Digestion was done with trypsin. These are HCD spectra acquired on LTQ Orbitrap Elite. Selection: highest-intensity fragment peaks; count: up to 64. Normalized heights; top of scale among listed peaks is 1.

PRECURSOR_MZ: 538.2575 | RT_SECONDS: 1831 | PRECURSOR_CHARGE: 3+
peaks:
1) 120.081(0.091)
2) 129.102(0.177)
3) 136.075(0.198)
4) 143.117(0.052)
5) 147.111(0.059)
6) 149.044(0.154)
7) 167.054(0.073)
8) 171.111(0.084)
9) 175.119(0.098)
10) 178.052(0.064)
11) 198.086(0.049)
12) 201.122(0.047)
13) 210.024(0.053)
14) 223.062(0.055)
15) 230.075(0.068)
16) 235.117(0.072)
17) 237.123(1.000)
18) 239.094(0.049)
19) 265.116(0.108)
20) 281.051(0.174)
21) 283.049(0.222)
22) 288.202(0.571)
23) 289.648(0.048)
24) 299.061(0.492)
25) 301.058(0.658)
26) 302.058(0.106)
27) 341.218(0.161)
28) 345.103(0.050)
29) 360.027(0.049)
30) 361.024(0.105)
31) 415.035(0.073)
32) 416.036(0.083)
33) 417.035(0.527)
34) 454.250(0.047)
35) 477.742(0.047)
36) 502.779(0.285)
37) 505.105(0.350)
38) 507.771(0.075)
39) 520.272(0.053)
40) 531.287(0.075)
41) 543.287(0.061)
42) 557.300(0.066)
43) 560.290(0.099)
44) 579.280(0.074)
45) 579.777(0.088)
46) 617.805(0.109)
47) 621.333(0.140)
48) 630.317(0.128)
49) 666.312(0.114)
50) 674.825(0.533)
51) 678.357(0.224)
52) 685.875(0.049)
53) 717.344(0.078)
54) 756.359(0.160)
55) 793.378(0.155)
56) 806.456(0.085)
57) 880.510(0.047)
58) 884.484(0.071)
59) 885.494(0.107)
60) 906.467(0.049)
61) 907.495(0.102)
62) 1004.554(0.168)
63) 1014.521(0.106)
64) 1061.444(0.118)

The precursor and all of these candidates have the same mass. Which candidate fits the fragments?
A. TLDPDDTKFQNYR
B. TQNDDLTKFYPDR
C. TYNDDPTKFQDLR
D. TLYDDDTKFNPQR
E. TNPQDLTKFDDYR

Final answer: C, TYNDDPTKFQDLR. Matched b and y ion counts: 2 for A, 3 for B, 14 for C, 2 for D and 2 for E.

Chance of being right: 0.99
Identified fragments: y1 175.119, y2 288.202, y4 531.287, y5 678.357, y6 806.456, y7 907.495, y7(2+) 454.250, y8 1004.554, y8(2+) 502.779, y9(2+) 560.290, y10(2+) 617.805, y11(2+) 674.825, y12(2+) 756.359, b2 265.116, y11-NH3(2+) 666.312, a2 237.123, internal ND 230.075, internal NDD 345.103, imm(F) 120.081, imm(Y) 136.075